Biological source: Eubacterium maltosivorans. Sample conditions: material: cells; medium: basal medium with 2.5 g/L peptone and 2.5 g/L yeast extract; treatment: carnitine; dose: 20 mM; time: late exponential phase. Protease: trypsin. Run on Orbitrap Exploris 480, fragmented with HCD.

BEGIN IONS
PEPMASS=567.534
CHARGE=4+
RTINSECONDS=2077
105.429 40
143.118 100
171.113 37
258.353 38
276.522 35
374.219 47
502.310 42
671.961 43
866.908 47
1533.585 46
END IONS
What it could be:
#1 GITTYEAADHYAMDIIKAGRA | 60%
Annotation:
* 374.219 = y4
* 502.310 = y5 +K
* 171.113 = b2 +GI
* 143.118 = a2